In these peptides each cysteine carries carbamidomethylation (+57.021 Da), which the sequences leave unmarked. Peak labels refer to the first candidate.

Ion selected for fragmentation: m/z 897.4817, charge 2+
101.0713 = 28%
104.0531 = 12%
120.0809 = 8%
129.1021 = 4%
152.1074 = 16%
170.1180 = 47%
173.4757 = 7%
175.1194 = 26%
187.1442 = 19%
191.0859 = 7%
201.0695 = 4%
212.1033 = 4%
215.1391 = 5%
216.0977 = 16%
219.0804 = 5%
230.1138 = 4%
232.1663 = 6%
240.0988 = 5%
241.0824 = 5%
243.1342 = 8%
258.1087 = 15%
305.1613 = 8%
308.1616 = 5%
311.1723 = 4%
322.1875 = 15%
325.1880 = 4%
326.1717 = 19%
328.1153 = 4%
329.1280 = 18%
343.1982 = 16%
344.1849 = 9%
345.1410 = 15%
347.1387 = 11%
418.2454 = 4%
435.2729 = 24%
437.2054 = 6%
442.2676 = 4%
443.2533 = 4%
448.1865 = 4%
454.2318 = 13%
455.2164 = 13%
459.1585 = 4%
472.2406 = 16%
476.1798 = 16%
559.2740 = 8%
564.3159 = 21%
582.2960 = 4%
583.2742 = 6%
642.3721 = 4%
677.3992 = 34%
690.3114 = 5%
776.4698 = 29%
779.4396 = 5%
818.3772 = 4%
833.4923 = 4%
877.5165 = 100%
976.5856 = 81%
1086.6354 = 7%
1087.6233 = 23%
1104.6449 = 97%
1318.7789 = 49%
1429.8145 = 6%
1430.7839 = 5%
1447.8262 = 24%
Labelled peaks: 175.1194: y(1) +R | 322.1875: y(2) +F | 435.2729: y(3) +L | 564.3159: y(4) +E | 677.3992: y(5) +L | 776.4698: y(6) +V | 877.5165: y(7) +T | 976.5856: y(8) +V | 1104.6449: y(9) +Q | 1318.7789: y(10) +K[hydroxyisobutyryl] | 1447.8262: y(11) +E | 219.0804: b(2) +MS | 347.1387: b(3) +Q | 476.1798: b(4) +E | 690.3114: b(5) +K[hydroxyisobutyryl] | 818.3772: b(6) +Q | 305.1613: y(2)-NH3 | 418.2454: y(3)-NH3 | 1086.6354: y(9)-H2O | 1087.6233: y(9)-NH3 | 1429.8145: y(11)-H2O | 1430.7839: y(11)-NH3 | 779.4396: y(12)-H2O++ | 201.0695: b(2)-H2O | 329.1280: b(3)-H2O | 459.1585: b(4)-NH3 | 191.0859: a(2) | 448.1865: a(4) | 215.1391: int(LE-CO) | 216.0977: int(SQ) | 230.1138: int(QE-CO) | 240.0988: int(QE-H2O) | 243.1342: int(LE) | 258.1087: int(QE) | 326.1717: int(EK[hydroxyisobutyryl]-H2O) | 343.1982: int(K[hydroxyisobutyryl]Q) | 344.1849: int(EK[hydroxyisobutyryl]) | 345.1410: int(SQE) | 442.2676: int(K[hydroxyisobutyryl]QV) | 443.2533: int(TVLE) | 454.2318: int(QEK[hydroxyisobutyryl]-H2O) | 472.2406: int(QEK[hydroxyisobutyryl]) | 559.2740: int(SQEK[hydroxyisobutyryl]) | 101.0713: Q immonium | 104.0531: M immonium | 120.0809: F immonium
Best match: MSQEK[hydroxyisobutyryl]QVTVLELFR
Reliability: 90%
PTMs: hydroxyisobutyrylation on K5
Chemical formula: C79H132N20O25S
Cleavages seen: 12 of 13
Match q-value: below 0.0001
Stretches of unproven order: M1-S2

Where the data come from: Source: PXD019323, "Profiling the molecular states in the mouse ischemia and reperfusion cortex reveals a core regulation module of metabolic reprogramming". Species sampled: Mus musculus. Digestion: trypsin. For these measurements the instrument was Q Exactive Plus and fragmentation was done by HCD.